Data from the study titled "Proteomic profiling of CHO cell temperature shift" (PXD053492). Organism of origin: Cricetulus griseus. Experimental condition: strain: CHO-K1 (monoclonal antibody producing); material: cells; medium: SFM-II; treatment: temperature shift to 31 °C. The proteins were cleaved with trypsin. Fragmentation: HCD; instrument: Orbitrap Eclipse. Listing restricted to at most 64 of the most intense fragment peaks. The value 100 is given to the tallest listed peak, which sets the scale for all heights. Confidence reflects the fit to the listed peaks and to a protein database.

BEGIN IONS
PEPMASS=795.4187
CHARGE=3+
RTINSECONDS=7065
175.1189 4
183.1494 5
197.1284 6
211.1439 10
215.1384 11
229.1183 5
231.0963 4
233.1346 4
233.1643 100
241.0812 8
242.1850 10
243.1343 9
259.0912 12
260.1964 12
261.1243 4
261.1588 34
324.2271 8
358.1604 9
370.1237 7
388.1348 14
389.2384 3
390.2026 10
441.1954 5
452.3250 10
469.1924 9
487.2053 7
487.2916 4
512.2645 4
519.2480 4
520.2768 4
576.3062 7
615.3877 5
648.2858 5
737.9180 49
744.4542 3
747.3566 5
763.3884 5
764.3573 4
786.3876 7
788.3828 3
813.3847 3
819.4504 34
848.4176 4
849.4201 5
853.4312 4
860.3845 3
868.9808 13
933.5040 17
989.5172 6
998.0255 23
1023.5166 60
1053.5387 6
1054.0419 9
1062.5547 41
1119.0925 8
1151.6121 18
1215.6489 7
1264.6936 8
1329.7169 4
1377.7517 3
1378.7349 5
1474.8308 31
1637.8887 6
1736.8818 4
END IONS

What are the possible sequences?
  FLEEEVYPLLKPYGSVMELK [secure, 99%]

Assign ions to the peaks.
- y2, 260.1964
- y3, 389.2384
- y4, 520.2768
- y9, 1023.5166
- y9^2, 512.2645
- y10, 1151.6121
- y10^2, 576.3062
- y11, 1264.6936
- y13, 1474.8308
- y13^2, 737.9180
- y14, 1637.8887
- y14^2, 819.4504
- y15^2, 868.9808
- y16^2, 933.5040
- y17^2, 998.0255
- y18^2, 1062.5547
- y19^2, 1119.0925
- b2, 261.1588
- b3, 390.2026
- b4, 519.2480
- b5, 648.2858
- b6, 747.3566
- y2-18, 242.1850
- y18-18^2, 1053.5387
- a2, 233.1643
- int. PL-28, 183.1494
- int. PL, 211.1439
- int. LE-28, 215.1384
- int. EV, 229.1183
- int. EE-28, 231.0963
- int. EE-18, 241.0812
- int. LE, 243.1343
- int. EE, 259.0912
- int. YP, 261.1243
- int. PLL, 324.2271
- int. EEV, 358.1604
- int. EEE-18, 370.1237
- int. EEE, 388.1348
- int. PLLK, 452.3250
- int. EEEV, 487.2053
- int. YPLL, 487.2916
- y18-18^2 isotope, 1054.0419